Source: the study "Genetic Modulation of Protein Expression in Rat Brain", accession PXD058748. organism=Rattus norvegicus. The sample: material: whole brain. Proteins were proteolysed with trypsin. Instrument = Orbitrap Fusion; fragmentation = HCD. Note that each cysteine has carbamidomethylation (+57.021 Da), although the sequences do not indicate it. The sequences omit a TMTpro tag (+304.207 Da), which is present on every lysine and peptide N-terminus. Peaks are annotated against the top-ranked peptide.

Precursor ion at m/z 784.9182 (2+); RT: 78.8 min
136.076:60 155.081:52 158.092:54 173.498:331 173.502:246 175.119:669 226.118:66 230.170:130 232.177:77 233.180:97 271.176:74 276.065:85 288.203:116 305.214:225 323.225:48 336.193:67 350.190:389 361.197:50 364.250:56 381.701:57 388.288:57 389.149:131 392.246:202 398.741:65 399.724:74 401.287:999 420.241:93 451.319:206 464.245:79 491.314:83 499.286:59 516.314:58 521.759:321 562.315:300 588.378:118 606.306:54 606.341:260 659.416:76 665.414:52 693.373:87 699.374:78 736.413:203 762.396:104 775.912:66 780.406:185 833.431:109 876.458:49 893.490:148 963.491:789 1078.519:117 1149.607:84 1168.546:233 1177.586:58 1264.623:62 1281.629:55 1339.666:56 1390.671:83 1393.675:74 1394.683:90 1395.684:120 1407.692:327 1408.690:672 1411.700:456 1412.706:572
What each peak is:
175.119 → y1
288.203 → y2
401.287 → y3
516.314 → y4
876.458 → y7
963.491 → y8
1078.519 → y9
1177.586 → y10
392.246 → b1
491.314 → b2
606.341 → b3
693.373 → b4
780.406 → b5
893.490 → b6
1168.546 → b8
1281.629 → b9
158.092 → y1-NH3
271.176 → y2-NH3
499.286 → y4-NH3
762.396 → b5-H2O
364.250 → a1
775.912 → parent-H2O 2+
276.065 → int. CD
389.149 → int. LCD
305.214 → tag ion
Assignment: SVDSSLCDLLR
Conf.: 99%
Modifications: only the fixed ones
Formula: C59[13C]7H114N16[15N]2O23S
Backbone bonds with an ion: 10 of 10
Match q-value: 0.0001
Observed mass: 1567.822 Da
Order taken from the database: none